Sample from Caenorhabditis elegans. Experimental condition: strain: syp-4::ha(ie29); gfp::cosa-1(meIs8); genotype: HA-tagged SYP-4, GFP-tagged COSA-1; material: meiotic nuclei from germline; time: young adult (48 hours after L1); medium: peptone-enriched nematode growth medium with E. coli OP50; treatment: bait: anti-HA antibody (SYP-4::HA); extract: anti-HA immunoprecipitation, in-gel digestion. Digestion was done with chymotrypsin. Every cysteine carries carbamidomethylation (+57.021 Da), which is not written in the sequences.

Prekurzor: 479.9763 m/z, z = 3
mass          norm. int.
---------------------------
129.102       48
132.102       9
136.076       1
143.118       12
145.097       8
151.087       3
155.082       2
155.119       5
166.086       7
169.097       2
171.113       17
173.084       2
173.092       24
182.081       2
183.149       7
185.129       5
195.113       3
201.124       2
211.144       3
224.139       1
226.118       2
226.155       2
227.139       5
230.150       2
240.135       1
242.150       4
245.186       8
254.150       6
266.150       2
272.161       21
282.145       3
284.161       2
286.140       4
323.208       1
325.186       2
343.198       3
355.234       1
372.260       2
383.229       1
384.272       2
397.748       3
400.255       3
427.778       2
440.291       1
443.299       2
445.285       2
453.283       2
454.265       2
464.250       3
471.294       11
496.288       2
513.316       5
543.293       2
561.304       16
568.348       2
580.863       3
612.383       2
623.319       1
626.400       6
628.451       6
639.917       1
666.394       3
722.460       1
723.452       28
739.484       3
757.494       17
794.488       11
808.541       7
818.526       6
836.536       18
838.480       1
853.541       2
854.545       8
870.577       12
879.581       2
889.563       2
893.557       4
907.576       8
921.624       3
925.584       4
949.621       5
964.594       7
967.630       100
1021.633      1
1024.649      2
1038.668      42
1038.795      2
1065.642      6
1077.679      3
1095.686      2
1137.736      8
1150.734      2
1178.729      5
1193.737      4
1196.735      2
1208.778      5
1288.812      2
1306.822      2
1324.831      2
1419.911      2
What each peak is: y1 at 132.102; b2 at 230.150; int AVA at 242.150; y2 at 245.186; int TAV-H2O at 254.150; int TAV at 272.161; b3-NH3 at 284.161; int TAVA at 343.198; a4 at 372.260; b4-NH3 at 383.229; int RVK at 384.272; b4 at 400.255; a5 at 443.299; b5-H2O at 453.283; b5-NH3 at 454.265; b5 at 471.294; int PIER at 496.288; int ERVK at 513.316; b6 at 568.348; y5 at 628.451; int PIERVK at 723.452; y6-H2O at 739.484; y6 at 757.494; y7 at 870.577; y8-H2O at 949.621; y8 at 967.630; y9-NH3 at 1021.633; y9 at 1038.668; b10 at 1065.642; y10 at 1137.736; b11 at 1193.737; y11 at 1208.778; b12-H2O at 1288.812; b12 at 1306.822
Top candidate: KTAVAPIERVKLL (99%)
Modified residues: none
Chemical formula: C66H120N18O17
Calculated mass: 1436.9079 Da
Mass error: -0.6 ppm
Specificity: one end was not made by the enzyme
Stretches of unproven order: K1-T2, R9-V10